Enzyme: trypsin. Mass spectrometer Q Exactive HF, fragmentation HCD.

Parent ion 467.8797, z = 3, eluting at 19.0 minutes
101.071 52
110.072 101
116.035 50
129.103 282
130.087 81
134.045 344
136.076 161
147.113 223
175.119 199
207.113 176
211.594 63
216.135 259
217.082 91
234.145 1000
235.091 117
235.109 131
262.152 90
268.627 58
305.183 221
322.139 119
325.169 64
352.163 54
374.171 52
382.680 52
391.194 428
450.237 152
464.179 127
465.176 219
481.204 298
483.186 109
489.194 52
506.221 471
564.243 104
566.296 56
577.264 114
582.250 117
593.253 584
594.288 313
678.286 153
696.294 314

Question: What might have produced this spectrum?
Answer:
1) ETHDVNISN(+0.98)SER (prob. 0.99)

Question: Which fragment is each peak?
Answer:
110.072  imm(H)
175.119  y1
352.163  HDV internal
374.171  y3-NH3
391.194  y3
465.176  b4-H2O
483.186  b4
489.194  y4-NH3
506.221  y4
564.243  b5-H2O
577.264  y10-H2O^2
582.250  b5
593.253  y5
678.286  b6-H2O
696.294  b6

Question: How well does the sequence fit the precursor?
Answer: Calculation gives m/z 467.8795, hence an error of +0.3 ppm.

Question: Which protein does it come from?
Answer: N-acetylmuramoyl-L-alanine amidase (CD630_07840, Q189Y1), residues 160 to 171.

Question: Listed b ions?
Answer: b4, b5 and b6.

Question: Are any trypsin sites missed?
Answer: Zero.